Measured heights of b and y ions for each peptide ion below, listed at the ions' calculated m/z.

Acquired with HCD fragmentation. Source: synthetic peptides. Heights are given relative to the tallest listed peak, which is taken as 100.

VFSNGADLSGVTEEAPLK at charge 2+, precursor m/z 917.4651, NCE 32
<pre>
picco 147.1128: 13 y1
picco 247.1441: 33 b2
picco 260.1969: 7 y2
picco 334.1761: 10 b3
picco 357.2496: 85 y3
picco 428.2867: 48 y4
picco 557.3293: 17 y5
picco 576.2776: 1 b6
picco 686.3719: 13 y6
picco 691.3046: 6 b7
picco 787.4196: 49 y7
picco 886.4880: 12 y8
picco 943.5095: 66 y9
picco 1030.5415: 100 y10
picco 1143.6256: 38 y11
picco 1258.6525: 50 y12
picco 1329.6897: 16 y13
picco 1386.7111: 27 y14
picco 1500.7540: 9 y15
picco 1587.7860: 14 y16
</pre>

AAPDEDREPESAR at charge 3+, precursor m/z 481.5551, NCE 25
<pre>
picco 143.0815: 11 b2
picco 544.7520: 11 y9 2+
picco 602.2654: 22 y10 2+
picco 650.7918: 100 y11 2+
</pre>

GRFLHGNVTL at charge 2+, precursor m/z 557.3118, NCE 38
<pre>
picco 132.1019: 4 y1
picco 214.1299: 4 b2
picco 233.1496: 10 y2
picco 306.1743: 28 b5 2+
picco 334.6850: 40 b6 2+
picco 361.1983: 5 b3
picco 391.7065: 100 b7 2+
picco 441.2407: 8 b8 2+
picco 474.2823: 16 b4
picco 611.3412: 15 b5
picco 668.3627: 8 b6
picco 782.4056: 17 b7
picco 881.4741: 1 b8
</pre>

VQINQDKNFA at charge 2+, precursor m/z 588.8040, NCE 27
<pre>
picco 228.1343: 100 b2
picco 237.1234: 16 y2
picco 341.2183: 14 b3
picco 351.1663: 2 y3
picco 455.2613: 4 b4
picco 470.7460: 11 b8 2+
picco 475.2405: 4 y8 2+
picco 479.2613: 6 y4
picco 539.2698: 6 y9 2+
picco 544.2802: 15 b9 2+
picco 594.2882: 10 y5
picco 698.3468: 4 b6
picco 722.3468: 9 y6
picco 826.4418: 8 b7
picco 836.3897: 43 y7
picco 940.4847: 29 b8
picco 949.4738: 76 y8
picco 1077.5323: 4 y9
picco 1087.5531: 2 b9
</pre>

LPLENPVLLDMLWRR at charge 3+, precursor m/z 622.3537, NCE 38
<pre>
picco 175.1190: 34 y1
picco 211.1441: 52 b2
picco 324.2282: 3 b3
picco 331.2201: 3 y2
picco 381.2156: 42 y5 2+
picco 438.7291: 3 y6 2+
picco 453.2708: 4 b4
picco 495.2711: 5 y7 2+
picco 517.2994: 4 y3
picco 551.8131: 10 y8 2+
picco 567.3137: 4 b5
picco 601.3474: 8 y9 2+
picco 630.3834: 2 y4
picco 649.8737: 100 y10 2+
picco 706.8952: 66 y11 2+
picco 761.4240: 38 y5
picco 771.4165: 95 y12 2+
picco 827.9585: 99 y13 2+
picco 876.4849: 38 y14 2+
picco 989.5349: 6 y7
picco 1102.6190: 7 y8
picco 1104.6299: 2 b10
picco 1201.6874: 1 y9
picco 1298.7402: 3 y10
picco 1412.7831: 1 y11
</pre>

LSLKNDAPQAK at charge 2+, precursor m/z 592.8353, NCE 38
<pre>
picco 147.1128: 23 y1
picco 201.1234: 27 b2
picco 218.1499: 33 y2
picco 315.1663: 4 y6 2+
picco 336.1898: 1 b6 2+
picco 346.2085: 6 y3
picco 371.7083: 2 b7 2+
picco 420.2347: 2 b8 2+
picco 436.2352: 31 y8 2+
picco 442.3024: 2 b4
picco 443.2613: 100 y4
picco 484.2640: 1 b9 2+
picco 492.7773: 8 y9 2+
picco 514.2984: 48 y5
picco 536.2933: 13 y10 2+
picco 556.3453: 4 b5
picco 629.3253: 27 y6
picco 671.3723: 8 b6
picco 742.4094: 23 b7
picco 743.3682: 65 y7
picco 839.4622: 2 b8
picco 871.4632: 29 y8
picco 967.5208: 3 b9
picco 984.5472: 7 y9
picco 1071.5793: 5 y10
</pre>

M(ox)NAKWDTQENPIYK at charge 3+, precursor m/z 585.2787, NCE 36
<pre>
picco 147.1128: 50 y1
picco 260.6601: 4 y4 2+
picco 262.0856: 32 b2
picco 310.1761: 100 y2
picco 333.1227: 28 b3
picco 423.2602: 10 y3
picco 432.1895: 7 b7 2+
picco 461.2177: 4 b4
picco 496.2187: 3 b8 2+
picco 520.3130: 96 y4
picco 617.7615: 2 b10 2+
picco 634.3559: 38 y5
picco 647.2970: 8 b5
picco 711.3566: 3 y11 2+
picco 762.3239: 21 b6
picco 763.3985: 43 y6
picco 863.3716: 7 b7
picco 891.4570: 18 y7
picco 992.5048: 10 y8
picco 1107.5317: 9 y9
picco 1293.6110: 6 y10
</pre>